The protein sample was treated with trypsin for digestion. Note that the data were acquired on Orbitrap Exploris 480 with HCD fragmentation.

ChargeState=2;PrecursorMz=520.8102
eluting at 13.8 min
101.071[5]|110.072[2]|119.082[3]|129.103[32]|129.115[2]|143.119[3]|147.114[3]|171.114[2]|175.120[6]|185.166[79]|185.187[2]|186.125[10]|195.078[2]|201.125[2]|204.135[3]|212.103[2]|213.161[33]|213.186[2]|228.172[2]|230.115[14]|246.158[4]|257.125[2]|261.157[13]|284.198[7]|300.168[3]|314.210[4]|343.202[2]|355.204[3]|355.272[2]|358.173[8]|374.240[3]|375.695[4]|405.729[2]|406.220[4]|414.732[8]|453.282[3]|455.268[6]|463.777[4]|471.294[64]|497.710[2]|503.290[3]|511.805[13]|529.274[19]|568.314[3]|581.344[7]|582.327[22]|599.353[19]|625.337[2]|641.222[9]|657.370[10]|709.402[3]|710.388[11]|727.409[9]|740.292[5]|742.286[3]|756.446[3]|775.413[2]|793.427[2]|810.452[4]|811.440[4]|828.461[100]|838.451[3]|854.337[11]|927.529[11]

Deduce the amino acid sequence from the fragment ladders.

The precursor, m/z 520.8102 with charge state 2+, has neutral mass 1039.606 Da.

The y series goes from the C-terminus, and its starting value is water plus a proton (19.018):
y1 147.114: +128.096 = K
y2 204.135: +57.021 = G
y3 261.157: +57.022 = G
y4 374.240: +113.083 = L/I
y5 471.294: +97.054 = P
y6 599.353: +128.059 = Q
y7 727.409: +128.056 = Q
y8 828.461: +101.052 = T
y9 927.529: +99.068 = V
MH+ - last y ion: 113.08 = L/I

From the N-terminus, the b series, with one proton (1.007) as its origin:
b2 213.161: +212.154 = a gap (could be L/I + V, in either order)
b3 314.210: +101.049 = T

Peptide matched to the spectrum: LVTQQPLGGK, computed mass 1039.603 Da. The steps do not tell L from I, so the letters chosen there are not shown by the ladders.

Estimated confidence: 0.99
Peak identities: 101.071 is imm Q, 129.103 is y1-H2O, 143.119 is internal LG-CO, 147.114 is y1, 171.114 is internal LG, 185.166 is a2, 186.125 is y2-H2O, 201.125 is internal VT, 204.135 is y2, 212.103 is internal TQ-H2O, 213.161 is b2, 230.115 is internal TQ, 257.125 is internal QQ, 261.157 is y3, 314.210 is b3, 358.173 is internal TQQ, 374.240 is y4, 405.729 is y8-H2O++, 406.220 is y8-NH3++, 414.732 is y8++, 455.268 is y9-H2O++, 471.294 is y5, 511.805 is parent-H2O++, 582.327 is y6-NH3, 599.353 is y6, 710.388 is y7-NH3, 727.409 is y7, 810.452 is y8-H2O, 811.440 is y8-NH3, 828.461 is y8, 927.529 is y9